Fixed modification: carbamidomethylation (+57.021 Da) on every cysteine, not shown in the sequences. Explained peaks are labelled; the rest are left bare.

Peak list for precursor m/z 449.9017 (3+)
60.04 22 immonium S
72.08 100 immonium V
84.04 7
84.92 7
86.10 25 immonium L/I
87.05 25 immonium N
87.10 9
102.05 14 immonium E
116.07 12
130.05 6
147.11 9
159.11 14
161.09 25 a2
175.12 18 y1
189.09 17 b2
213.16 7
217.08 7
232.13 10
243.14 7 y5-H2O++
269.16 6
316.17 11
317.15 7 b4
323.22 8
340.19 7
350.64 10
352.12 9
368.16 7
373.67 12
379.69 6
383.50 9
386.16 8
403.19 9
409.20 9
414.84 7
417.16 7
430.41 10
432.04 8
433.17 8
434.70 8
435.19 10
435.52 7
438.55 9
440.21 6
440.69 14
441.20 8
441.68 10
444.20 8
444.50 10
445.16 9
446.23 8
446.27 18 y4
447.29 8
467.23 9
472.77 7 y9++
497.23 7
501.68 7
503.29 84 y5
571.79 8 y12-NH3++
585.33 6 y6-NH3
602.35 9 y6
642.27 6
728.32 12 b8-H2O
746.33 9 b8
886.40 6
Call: STGASVENVGSLAR
Confidence in the match: secure, 99%
Mods: none
Molecular formula: C54H94N18O22
Theoretical neutral mass: 1346.6790 Da
Explained intensity: 51%
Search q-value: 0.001
Stretches of unproven order: S1-T2, G3-A4, V6-N8, S11-A13

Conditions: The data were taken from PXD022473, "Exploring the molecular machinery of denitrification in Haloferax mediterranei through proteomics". Sampled organism(s): Haloferax mediterranei ATCC 33500. Membrane pellet solubilised with Triton X-100, enriched by DEAE-Sepharose then Q-Sepharose; TCA precipitation, reduction, alkylation, trypsin in-solution digestion, C18 desalting; Agilent 1290 LC with AdvanceBio peptide mapping column, 6550 QTOF, positive ESI, Auto MS/MS top 20. Sample details: strain: R-4 (ATCC 33500); material: membrane fraction (detergent micelles); genotype: wild type; treatment: anaerobic with 50 mM nitrate (denitrifying); time: 6 days anaerobic incubation; medium: 20% salt water with 0.5% yeast extract; extract: Triton X-100 solubilised membrane proteins; method: reversed-phase peptide LC, positive ESI QTOF, Auto MS/MS. Enzymatic digestion was performed using trypsin. Note that fragmentation was by CID.